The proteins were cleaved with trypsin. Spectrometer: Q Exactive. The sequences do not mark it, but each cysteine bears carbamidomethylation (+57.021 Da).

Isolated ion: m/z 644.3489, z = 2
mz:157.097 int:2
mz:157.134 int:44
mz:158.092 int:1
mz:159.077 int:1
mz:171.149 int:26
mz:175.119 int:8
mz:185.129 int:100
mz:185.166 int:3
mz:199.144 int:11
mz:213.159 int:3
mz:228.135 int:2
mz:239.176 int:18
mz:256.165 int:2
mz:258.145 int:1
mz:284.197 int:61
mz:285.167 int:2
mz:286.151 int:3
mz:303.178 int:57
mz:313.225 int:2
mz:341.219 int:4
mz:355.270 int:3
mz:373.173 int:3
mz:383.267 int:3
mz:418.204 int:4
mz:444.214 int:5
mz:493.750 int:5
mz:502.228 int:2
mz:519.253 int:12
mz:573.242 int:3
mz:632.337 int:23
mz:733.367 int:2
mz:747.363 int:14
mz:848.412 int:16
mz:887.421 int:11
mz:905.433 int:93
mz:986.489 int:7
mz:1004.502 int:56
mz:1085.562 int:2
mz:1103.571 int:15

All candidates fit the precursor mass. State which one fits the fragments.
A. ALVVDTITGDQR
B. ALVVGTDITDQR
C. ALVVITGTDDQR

Choice B (ALVVGTDITDQR). Matches among the b and y ions: 9 for A, 13 for B and 9 for C.

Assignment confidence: 99%
Fragment annotation:
internal VG 157.097
a2 157.134
y1-NH3 158.092
internal GT 159.077
internal VV-CO 171.149
y1 175.119
b2 185.129
internal LV-CO 185.166
internal VV 199.144
internal LV 213.159
internal VVG 256.165
internal VGT 258.145
b3 284.197
y2-H2O 285.167
y2-NH3 286.151
y2 303.178
a4 355.270
internal VGTD 373.173
b4 383.267
y3 418.204
y8-H2O++ 444.214
y9-H2O++ 493.750
y4-NH3 502.228
y4 519.253
y5 632.337
y6 747.363
y7 848.412
y8-H2O 887.421
y8 905.433
y9-H2O 986.489
y9 1004.502
y10-H2O 1085.562
y10 1103.571